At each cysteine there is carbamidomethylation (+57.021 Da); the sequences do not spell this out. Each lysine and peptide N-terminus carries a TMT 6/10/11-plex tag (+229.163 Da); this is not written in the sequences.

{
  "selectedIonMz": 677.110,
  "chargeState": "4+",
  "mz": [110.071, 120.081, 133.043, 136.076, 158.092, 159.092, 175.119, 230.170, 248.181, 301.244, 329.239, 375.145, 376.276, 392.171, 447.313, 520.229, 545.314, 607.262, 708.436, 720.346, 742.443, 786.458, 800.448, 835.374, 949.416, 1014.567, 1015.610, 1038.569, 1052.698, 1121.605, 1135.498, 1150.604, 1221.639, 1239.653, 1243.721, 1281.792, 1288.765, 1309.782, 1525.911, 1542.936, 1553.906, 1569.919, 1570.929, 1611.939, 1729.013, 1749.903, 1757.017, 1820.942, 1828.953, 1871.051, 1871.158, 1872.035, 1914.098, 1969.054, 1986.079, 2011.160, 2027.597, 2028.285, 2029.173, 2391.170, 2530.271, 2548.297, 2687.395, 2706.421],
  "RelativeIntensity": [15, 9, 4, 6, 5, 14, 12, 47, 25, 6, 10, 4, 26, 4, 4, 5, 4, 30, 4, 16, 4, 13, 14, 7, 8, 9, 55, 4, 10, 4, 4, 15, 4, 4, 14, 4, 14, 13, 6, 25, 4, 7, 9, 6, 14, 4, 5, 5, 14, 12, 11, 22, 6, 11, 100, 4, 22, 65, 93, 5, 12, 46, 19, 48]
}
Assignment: VNLKRPCPFWNDISQCGR - 0.99
PTMs: only the fixed ones; Calculated mass: 2704.4096 Da; Explained intensity: 38%; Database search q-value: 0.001; Protein: ERO1-like protein alpha (ERO1A, Q96HE7); Residues: 79-96; Stretches of unproven order: N2-F9, C16-G17
Identified fragments:
b12	1986.079
cleaved tag	230.170
y5	607.262
a9	1542.936
y6	720.346
a10	1729.013
immonium W	159.092
b7-NH3	1309.782
y1	175.119
b11	1871.051
b12-NH3	1969.054
b5-NH3	1052.698
b1	329.239
b9	1570.929
immonium F	120.081
y8	949.416
y7	835.374
a1	301.244
b10	1757.017
y4	520.229
y1-NH3	158.092
y3-NH3	375.145
y9	1135.498
b9-NH3	1553.906
y3	392.171
immonium C(cam)	133.043

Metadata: Species sampled: Homo sapiens. Experimental condition: material: esophageal biopsy; multiplexed: Barrett's esophagus, paired adjacent normal and non-Barrett's control biopsies. Digestion was done with trypsin. MS/MS acquired on Q Exactive HF-X. Fragment m/z values are singly charged equivalents where a charge could be assigned, and as recorded otherwise.